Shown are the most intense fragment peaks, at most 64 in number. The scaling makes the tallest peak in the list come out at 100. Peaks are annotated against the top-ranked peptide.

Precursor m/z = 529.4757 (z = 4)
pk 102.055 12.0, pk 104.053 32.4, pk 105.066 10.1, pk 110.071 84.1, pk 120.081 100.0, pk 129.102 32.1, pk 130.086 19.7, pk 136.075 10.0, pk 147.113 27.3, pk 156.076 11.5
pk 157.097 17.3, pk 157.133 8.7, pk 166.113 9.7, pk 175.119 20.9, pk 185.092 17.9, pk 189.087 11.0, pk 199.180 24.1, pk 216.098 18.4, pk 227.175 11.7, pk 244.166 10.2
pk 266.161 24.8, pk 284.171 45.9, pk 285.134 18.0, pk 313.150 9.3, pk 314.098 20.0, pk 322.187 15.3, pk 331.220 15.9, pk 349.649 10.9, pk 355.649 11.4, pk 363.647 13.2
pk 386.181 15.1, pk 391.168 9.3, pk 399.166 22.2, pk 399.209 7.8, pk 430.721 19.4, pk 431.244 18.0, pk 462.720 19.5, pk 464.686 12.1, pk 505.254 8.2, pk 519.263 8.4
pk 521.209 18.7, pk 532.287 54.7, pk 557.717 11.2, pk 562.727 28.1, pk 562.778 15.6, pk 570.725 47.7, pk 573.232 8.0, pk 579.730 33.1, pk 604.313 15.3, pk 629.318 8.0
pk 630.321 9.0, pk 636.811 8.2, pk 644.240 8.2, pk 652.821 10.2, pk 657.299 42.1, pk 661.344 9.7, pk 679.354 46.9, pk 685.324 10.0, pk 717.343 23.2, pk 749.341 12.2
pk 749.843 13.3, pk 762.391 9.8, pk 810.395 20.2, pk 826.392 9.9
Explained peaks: 120.08 (imm(F)) | 110.07 (imm(H)) | 532.29 (y_4) | 570.73 (b_10-H2O 2+) | 679.35 (y_5) | 284.17 (y_2) | 579.73 (b_10 2+) | 104.05 (imm(M)) | 129.10 (y_1-H2O) | 147.11 (y_1) | 266.16 (y_2-H2O) | 810.40 (y_6) | 130.09 (y_1-NH3) | 216.10 (int(SQ)) | 285.13 (int(FH)) | 431.24 (y_3) | 185.09 (b_2) | 157.10 (a_2) | 386.18 (int(TFH)) | 464.69 (b_8 2+) | 102.06 (imm(E)) | 355.65 (b_6 2+) | 661.34 (y_5-H2O) | 391.17 (b_7 2+) | 313.15 (b_3) | 644.24 (b_11-H2O 2+) | 573.23 (b_5)
Top hit: PSQMEHAM(+15.99)ETM(+15.99)MFTFHK
Probability: 0.70
Alternative assignments: PSQMEHAM(+15.99)ETMM(+15.99)FTFHK, 0.20; PSQM(+15.99)EHAMETM(+15.99)MFTFHK, 0.05
Protein match: Protein S100-A10 (S100A10, P60903)
Residues: 2-18
Organism: Homo sapiens

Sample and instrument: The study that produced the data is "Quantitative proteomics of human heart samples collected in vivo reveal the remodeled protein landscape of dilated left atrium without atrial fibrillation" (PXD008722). Sample source (organism): Homo sapiens. Experimental condition: material: right atrium biopsy; clinical group: mitral valve regurgitation; fraction: 11. Protease: trypsin. Instrument: Q Exactive, HCD.